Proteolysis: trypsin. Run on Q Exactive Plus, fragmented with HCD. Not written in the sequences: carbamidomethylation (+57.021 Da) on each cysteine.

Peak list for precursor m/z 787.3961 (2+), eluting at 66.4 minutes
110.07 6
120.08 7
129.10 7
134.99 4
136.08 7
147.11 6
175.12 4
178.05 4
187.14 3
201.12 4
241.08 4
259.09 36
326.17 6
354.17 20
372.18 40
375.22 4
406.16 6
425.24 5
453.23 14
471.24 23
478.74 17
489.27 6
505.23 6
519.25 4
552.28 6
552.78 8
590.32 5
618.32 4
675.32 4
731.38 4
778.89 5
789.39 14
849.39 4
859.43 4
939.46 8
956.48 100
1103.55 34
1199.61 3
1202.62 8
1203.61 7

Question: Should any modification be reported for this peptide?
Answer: No.

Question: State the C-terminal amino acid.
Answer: Lysine, written K.

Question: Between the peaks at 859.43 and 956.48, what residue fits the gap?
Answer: Here the gap is 97.05, a match for proline (P) with its residue mass of 97.05.

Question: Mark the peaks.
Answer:
147.11	y1
489.27	y4
731.38	y7
859.43	y9
956.48	y10
478.74	y10++
1103.55	y11
552.28	y11++
1202.62	y12
259.09	b2
372.18	b3
471.24	b4
618.32	b5
129.10	y1-H2O
241.08	b2-H2O
354.17	b3-H2O
453.23	b4-H2O
939.46	b10-H2O
590.32	a5
778.89	p-NH3++
120.08	immonium F

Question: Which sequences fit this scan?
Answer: EEIVFPAGGGQVENK
How sure: confident

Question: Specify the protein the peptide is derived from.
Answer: Polypeptide N-acetylgalactosaminyltransferase (WBGene00101275, A0A454XLW3, Pristionchus pacificus), residues 50 to 64.

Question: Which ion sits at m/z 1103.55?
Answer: At m/z 1103.55: y11, corresponding to the last 11 residues (FPAGGGQVENK), charge 1+.